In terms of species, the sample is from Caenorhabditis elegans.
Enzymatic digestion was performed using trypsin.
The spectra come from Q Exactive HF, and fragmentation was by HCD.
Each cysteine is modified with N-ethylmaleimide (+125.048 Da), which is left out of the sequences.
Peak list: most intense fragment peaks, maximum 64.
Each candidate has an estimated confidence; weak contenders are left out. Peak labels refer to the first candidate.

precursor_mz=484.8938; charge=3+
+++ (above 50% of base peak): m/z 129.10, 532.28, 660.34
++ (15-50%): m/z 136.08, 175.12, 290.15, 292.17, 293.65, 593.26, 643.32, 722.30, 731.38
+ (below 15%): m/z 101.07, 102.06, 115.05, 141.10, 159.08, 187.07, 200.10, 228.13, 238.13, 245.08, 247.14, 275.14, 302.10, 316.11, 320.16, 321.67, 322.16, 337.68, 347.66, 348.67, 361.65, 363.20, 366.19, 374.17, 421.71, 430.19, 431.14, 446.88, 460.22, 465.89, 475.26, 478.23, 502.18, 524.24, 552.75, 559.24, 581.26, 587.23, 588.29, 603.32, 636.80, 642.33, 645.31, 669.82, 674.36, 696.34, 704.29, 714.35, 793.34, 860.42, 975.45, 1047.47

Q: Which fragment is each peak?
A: 175.12 (y1 +R), 290.15 (y2 +D), 532.28 (y3 +K[+114.0429]), 660.34 (y4 +Q), 731.38 (y5 +A), 366.19 (y5++), 860.42 (y6 +E), 975.45 (y7 +D), 581.26 (y9++ +AD), 645.31 (y10++ +K), 292.17 (b2 +YK), 363.20 (b3 +A), 478.23 (b4 +D), 593.26 (b5 +D), 722.30 (b6 +E), 361.65 (b6++), 793.34 (b7 +A), 642.33 (y4-H2O), 643.32 (y4-NH3), 321.67 (y4-H2O++), 322.16 (y4-NH3++), 714.35 (y5-NH3), 421.71 (y6-H2O++), 636.80 (y10-NH3++), 275.14 (b2-NH3), 460.22 (b4-H2O), 704.29 (b6-H2O), 159.08 (int. AD-CO), 187.07 (int. AD), 200.10 (int. AQ), 245.08 (int. DE), 302.10 (int. ADD), 316.11 (int. DEA), 430.19 (int. KADD), 431.14 (int. ADDE), 101.07 (imm(Q)), 102.06 (imm(E)), 136.08 (imm(Y))

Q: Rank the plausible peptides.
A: YKADDEAQK[+114.0429]DR
Posterior probability: 99%
Other possibilities: n/a

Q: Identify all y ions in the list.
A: y1, y2, y3, y4, y5, y6, y7, y9 and y10.

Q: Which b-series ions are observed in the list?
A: b2, b3, b4, b5, b6 and b7.

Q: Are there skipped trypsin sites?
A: The chain stayed uncut after K2, which makes 1.

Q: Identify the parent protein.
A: Heat shock protein hsp-1 (hsp-1, P09446), residues 526 to 536.